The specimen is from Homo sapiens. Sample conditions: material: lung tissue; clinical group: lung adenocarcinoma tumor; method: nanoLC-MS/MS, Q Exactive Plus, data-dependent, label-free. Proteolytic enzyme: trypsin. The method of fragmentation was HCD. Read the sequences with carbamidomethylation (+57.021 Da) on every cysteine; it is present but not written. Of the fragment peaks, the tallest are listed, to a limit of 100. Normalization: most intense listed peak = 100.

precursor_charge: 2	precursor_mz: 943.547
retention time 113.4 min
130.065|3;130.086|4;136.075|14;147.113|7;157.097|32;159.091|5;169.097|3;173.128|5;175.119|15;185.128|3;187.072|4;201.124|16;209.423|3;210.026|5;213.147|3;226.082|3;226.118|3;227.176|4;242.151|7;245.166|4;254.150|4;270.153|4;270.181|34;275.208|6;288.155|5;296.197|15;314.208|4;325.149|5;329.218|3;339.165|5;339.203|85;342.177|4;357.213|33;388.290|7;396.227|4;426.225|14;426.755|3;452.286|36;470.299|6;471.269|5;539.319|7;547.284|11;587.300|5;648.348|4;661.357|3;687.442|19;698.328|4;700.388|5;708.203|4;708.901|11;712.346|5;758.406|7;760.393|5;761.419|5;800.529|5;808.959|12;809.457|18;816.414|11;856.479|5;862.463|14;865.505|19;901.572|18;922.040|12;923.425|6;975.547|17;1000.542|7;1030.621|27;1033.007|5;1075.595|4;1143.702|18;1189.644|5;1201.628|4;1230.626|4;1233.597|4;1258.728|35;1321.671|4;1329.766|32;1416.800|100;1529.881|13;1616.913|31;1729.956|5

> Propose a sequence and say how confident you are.
[Carbamyl]-ILSISADIETIGEILKK, confident, 99%

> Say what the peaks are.
147.113: y1 +K, 275.208: y2 +K, 388.290: y3 +L, 687.442: y6 +GEI, 800.529: y7 +I, 901.572: y8 +T, 1030.621: y9 +E, 1143.702: y10 +I, 1258.728: y11 +D, 1329.766: y12 +A, 1416.800: y13 +S, 708.901: y13^2, 1529.881: y14 +I, 1616.913: y15 +S, 808.959: y15^2, 865.505: y16^2 +L, 157.097: b1 +[Carbamyl]-I, 270.181: b2 +L, 357.213: b3 +S, 470.299: b4 +I, 856.479: b8, 130.086: y1-NH3, 700.388: y13-NH3^2, 339.203: b3-H2O, 452.286: b4-H2O, 539.319: b5-H2O, 329.218: a3, 173.128: int. LS-CO, 187.072: int. AD, 201.124: int. LS, 227.176: int. IL, 288.155: int. SIS, 296.197: int. LSI-H2O, 314.208: int. LSI, 809.457: y15^2 M+1

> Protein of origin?
Heterogeneous nuclear ribonucleoprotein K (HNRNPK, P61978), residues 87 to 103.

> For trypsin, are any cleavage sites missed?
missed=1; after K16.